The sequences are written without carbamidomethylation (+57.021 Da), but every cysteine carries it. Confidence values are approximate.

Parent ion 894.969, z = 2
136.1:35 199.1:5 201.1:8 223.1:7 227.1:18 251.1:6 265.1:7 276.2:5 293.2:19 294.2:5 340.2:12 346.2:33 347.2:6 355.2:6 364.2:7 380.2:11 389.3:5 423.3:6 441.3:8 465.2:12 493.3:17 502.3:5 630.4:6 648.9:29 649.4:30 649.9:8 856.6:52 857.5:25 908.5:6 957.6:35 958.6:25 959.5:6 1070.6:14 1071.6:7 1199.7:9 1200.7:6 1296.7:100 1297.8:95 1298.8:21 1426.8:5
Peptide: ISYEPEITPEQILEK (very high)
Modified residues: none
Calculated mass: 1787.9193 Da
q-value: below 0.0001
Source protein: D-isomer specific 2-hydroxyacid dehydrogenase NAD-binding (Nmar_1258, A9A1H5)
Neutral mass: 1787.923 Da
Assigned peaks: 1296.7 y_11, 1297.8 y_11 isotope, 856.6 y_7, 136.1 Imm-Y, 957.6 y_8, 346.2 b_3-18, 648.9 y_11^2+, 958.6 y_8 isotope, 857.5 y_7 isotope, 493.3 b_4, 1070.6 y_9, 465.2 a_4, 1199.7 y_10, 201.1 b_2, 364.2 b_3, 1071.6 y_9 isotope, 1200.7 y_10 isotope, 630.4 y_5, 276.2 y_2, 502.3 y_4, 389.3 y_3

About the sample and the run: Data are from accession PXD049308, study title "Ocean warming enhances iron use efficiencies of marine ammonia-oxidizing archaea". Organism(s): Nitrosopumilus maritimus SCM1. The sample: strain: SCM1; material: whole cells; medium: trace metal clean medium with 1 mM ammonia. Digestion enzyme: trypsin. MS used: Orbitrap Fusion. Fragment masses are of low resolution, good to about 0.5 m/z.